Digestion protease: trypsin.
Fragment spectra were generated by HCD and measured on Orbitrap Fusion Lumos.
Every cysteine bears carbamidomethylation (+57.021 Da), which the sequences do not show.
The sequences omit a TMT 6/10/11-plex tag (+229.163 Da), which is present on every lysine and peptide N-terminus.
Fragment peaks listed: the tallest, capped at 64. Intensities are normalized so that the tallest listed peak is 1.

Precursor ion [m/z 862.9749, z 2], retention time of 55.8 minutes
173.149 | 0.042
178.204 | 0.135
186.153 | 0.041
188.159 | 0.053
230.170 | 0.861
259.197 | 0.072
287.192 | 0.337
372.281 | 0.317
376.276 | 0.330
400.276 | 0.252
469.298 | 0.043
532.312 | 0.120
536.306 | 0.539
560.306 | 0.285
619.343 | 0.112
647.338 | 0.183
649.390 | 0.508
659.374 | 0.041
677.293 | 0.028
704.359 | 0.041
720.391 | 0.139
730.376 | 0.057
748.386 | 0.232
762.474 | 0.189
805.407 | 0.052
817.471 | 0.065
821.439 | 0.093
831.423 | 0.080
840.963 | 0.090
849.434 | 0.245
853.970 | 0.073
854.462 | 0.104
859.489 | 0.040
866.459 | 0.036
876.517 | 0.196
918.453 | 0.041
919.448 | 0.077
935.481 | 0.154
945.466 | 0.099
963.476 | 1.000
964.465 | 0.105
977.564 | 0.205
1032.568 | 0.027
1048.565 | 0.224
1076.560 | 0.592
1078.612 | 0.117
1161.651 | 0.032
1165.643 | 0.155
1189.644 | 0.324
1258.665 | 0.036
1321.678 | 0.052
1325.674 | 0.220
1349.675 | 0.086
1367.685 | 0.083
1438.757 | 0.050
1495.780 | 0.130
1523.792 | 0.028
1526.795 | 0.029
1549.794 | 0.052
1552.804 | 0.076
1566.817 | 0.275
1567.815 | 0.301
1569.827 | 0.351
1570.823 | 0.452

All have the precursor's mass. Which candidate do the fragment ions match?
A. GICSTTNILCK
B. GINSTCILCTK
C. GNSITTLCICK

A - GICSTTNILCK.

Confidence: almost certain
Peaks accounted for: 230.170 = whole tag; 259.197 = a_1; 287.192 = b_1; 372.281 = a_2; 376.276 = y_1; 400.276 = b_2; 532.312 = a_3; 536.306 = y_2; 560.306 = b_3; 619.343 = a_4; 647.338 = b_4; 649.390 = y_3; 720.391 = a_5; 730.376 = b_5-18; 748.386 = b_5; 762.474 = y_4; 821.439 = a_6; 831.423 = b_6-18; 849.434 = b_6; 853.970 = p-18^2; 854.462 = p-17^2; 859.489 = y_5-17; 876.517 = y_5; 935.481 = a_7; 945.466 = b_7-18; 963.476 = b_7; 977.564 = y_6; 1048.565 = a_8; 1076.560 = b_8; 1078.612 = y_7; 1161.651 = a_9; 1165.643 = y_8; 1189.644 = b_9; 1321.678 = a_10; 1325.674 = y_9; 1349.675 = b_10; 1438.757 = y_10